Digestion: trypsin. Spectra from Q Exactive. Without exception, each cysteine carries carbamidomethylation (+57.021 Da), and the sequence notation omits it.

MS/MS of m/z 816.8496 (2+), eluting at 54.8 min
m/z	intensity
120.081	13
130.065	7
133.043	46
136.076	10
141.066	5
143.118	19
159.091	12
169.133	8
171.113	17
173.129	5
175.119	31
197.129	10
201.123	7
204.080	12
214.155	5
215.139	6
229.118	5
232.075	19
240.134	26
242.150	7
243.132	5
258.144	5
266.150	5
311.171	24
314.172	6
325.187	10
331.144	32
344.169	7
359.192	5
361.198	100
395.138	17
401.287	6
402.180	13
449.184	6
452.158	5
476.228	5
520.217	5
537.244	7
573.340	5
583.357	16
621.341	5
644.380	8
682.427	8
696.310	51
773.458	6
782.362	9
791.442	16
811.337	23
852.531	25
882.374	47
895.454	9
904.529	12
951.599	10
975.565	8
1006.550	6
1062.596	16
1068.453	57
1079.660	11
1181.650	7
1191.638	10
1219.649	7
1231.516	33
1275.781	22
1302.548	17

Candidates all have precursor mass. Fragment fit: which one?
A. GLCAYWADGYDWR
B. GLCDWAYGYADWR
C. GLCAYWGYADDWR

Option A: GLCAYWADGYDWR.

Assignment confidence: 0.99
Annotation: 133.043 imm C(cam), 136.076 imm Y, 143.118 a2, 159.091 imm W, 171.113 b2, 175.119 y1, 204.080 internal CA-CO, 232.075 internal CA, 331.144 b3, 344.169 y2-NH3, 361.198 y2, 395.138 internal CAY, 402.180 b4, 476.228 y3, 696.310 y5, 811.337 y6, 882.374 y7, 1068.453 y8, 1231.516 y9, 1302.548 y10
Probable second peptide in the scan: SGLTPVQVGIVPLTPR [z=2] - 258.144 b3, 359.192 b4, 583.357 y5, 682.427 y6, 852.531 y8, 951.599 y9, 1079.660 y10, 1275.781 y12